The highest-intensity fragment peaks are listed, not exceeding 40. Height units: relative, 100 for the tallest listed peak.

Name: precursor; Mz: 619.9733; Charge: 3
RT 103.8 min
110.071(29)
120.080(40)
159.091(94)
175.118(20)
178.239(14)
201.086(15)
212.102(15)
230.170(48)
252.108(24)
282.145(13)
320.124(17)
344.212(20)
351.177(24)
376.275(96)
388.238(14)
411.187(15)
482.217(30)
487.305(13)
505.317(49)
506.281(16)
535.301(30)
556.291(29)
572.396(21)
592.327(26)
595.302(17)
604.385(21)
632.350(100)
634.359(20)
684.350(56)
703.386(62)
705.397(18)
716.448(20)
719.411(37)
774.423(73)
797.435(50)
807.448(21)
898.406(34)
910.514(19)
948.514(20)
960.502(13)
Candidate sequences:
1. HNVMISSEWAAPNVFR | 99%
Calculated mass: 1856.8992 Da
Explained intensity: 47%
Source protein: Methanethiol oxidase (SELENBP1, A0ABI7Z859)
Residues: 205-220
Organism: Felis catus
Stretches of unproven order: H1-N2, S6-E8, N13-F15
Marked peaks:
632.350: y5
159.091: immonium W
774.423: y7
703.386: y6
120.080: immonium F
898.406: b8
482.217: b4
535.301: y4
110.071: immonium H
351.177: b3
252.108: b2
175.118: y1
595.302: b5
212.102: internal PN
960.502: y8

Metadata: The sample was sourced from Felis catus. The sample: material: kidney cortex. The peptides result from digestion with trypsin. Spectra from Orbitrap Fusion Lumos.